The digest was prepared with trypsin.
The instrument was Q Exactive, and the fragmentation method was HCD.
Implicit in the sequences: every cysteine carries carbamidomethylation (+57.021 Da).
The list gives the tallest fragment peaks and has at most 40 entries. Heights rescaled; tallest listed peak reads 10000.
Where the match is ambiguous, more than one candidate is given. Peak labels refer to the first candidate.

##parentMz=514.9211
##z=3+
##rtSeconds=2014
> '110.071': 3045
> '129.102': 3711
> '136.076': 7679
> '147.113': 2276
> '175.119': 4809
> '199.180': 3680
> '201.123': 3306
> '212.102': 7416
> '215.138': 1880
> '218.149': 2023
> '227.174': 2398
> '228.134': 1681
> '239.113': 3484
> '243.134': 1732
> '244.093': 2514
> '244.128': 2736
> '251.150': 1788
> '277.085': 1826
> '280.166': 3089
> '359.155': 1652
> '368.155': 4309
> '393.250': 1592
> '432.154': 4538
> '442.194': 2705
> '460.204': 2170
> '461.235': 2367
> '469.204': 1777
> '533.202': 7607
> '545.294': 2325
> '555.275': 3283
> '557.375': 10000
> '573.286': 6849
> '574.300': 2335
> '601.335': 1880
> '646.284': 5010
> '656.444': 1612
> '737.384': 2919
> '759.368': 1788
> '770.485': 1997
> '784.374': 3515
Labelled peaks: 432.154 is y3, 533.202 is y4, 646.284 is y5, 759.368 is y6, 244.128 is b2, 359.155 is b3, 460.204 is b4, 573.286 is b5, 784.374 is b7, 277.085 is y2-H2O, 368.155 is y3-CH4SO, 469.204 is y4-CH4SO, 442.194 is b4-H2O, 555.275 is b5-H2O, 545.294 is a5, 110.071 is immonium H
ID: KDDTIPNIITHEM(+15.99)
Estimated probability: 99%
Could also be: none
Theoretical neutral mass: 1541.7396 Da; Precursor mass error: +1.2 ppm; Matched intensity: 41%; Bonds covered: 8 of 12; Measured neutral mass: 1541.741 Da; Residues whose order the peaks leave open: K1-D2, P6-N7, H11-M13